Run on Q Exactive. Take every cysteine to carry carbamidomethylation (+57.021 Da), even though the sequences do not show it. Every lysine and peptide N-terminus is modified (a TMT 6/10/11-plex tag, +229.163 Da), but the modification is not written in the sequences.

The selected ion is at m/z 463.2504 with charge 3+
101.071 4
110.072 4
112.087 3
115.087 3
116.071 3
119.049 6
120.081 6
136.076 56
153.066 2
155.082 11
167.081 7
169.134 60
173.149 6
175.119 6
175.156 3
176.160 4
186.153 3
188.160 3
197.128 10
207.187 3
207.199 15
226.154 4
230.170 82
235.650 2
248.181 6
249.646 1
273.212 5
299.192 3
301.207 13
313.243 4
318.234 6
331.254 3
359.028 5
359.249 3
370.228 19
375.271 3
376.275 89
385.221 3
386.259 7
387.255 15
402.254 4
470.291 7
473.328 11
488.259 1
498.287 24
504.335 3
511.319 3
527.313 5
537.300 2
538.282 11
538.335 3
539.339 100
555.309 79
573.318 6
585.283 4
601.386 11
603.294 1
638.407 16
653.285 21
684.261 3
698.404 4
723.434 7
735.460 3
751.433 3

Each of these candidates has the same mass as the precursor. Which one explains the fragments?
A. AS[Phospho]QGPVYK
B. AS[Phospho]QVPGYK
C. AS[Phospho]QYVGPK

A = AS[Phospho]QGPVYK.

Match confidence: 99%
Identified fragments:
mz,ion
539.339,y2
376.275,y1
230.170,cleaved tag
555.309,b4-H3PO4
169.134,internal PV-CO
136.076,immonium Y
498.287,b3-H3PO4
653.285,b4
370.228,b2-H3PO4
638.407,y3
301.207,b1
155.082,internal GP
197.128,internal PV
273.212,a1
101.071,immonium Q
359.249,y1-NH3
751.433,b6-H3PO4
735.460,y4